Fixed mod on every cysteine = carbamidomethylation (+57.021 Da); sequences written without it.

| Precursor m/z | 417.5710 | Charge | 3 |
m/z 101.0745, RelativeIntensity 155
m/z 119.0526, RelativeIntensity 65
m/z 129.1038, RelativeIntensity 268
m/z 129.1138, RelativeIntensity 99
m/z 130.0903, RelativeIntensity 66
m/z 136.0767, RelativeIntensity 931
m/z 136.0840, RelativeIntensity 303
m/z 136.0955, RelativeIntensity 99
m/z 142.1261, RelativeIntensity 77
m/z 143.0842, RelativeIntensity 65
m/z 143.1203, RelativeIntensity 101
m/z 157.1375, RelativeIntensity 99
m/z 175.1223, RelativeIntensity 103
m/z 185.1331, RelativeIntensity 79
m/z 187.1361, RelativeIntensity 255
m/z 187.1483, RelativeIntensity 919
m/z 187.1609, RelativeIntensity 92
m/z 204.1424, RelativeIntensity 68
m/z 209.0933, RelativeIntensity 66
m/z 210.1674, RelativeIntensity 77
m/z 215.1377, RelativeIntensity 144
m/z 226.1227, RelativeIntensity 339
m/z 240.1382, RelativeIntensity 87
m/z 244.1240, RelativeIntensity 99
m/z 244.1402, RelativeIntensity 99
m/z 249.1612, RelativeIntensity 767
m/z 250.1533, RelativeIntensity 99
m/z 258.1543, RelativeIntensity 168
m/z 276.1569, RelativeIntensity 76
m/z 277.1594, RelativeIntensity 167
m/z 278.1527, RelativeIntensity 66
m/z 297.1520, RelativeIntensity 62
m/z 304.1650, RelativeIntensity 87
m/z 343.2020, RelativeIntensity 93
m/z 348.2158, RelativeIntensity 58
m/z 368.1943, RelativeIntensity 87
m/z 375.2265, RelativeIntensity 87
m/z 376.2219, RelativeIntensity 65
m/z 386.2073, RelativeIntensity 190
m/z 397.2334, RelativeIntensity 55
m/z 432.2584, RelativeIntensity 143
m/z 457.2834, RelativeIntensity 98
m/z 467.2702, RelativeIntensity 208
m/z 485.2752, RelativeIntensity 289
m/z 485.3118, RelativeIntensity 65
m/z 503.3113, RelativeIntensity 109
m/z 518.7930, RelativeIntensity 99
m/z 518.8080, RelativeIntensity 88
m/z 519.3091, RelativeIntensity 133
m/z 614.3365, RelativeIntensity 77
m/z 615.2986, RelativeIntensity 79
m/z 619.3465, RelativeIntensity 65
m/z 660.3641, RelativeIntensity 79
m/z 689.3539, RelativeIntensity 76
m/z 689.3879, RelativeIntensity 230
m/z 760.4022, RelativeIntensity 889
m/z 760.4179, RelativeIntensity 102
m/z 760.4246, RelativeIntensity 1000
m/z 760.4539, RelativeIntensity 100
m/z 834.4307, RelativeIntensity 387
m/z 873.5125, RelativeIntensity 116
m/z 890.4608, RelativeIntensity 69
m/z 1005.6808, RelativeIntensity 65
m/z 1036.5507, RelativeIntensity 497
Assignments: 129.1038 (y1-H2O+), 136.0767 (imm(Y)), 187.1483 (a2+), 215.1377 (b2+), 276.1569 (y2+), 343.2020 (int. DKV), 375.2265 (y3+), 386.2073 (int. AADK), 485.3118 (y4-H2O+), 503.3113 (y4+), 518.7930 (y9++), 689.3879 (y6+), 760.4179 (y7+), 873.5125 (y8+), 1036.5507 (y9+)
Proposed peptides: {"TLYIAADKVEK": "very strong"}
Chemical formula: C57H95N13O18 | Theoretical neutral mass: 1249.6918 Da | Mass error: -0.5 ppm | Share of listed intensity explained: 33% | Backbone bonds with an ion: 7 of 10 | Precursor neutral mass: 1249.691 Da | Order taken from the database: T1-L2, A6-D7, E10-K11

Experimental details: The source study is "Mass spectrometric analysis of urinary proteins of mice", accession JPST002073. Sample species: Mus musculus. The study identifies urinary proteins that rise when proximal tubular endocytic uptake via megalin is lost. Urine from conditional megalin knockout mice was compared with control mice, and urine from cilastatin-treated C57BL/6J mice with vehicle-treated mice, with four mice per group and two injections per sample. Recorded for this sample: material: urine. Enzyme used for proteolysis: trypsin. What were the spectra measured on? TripleTOF 5600.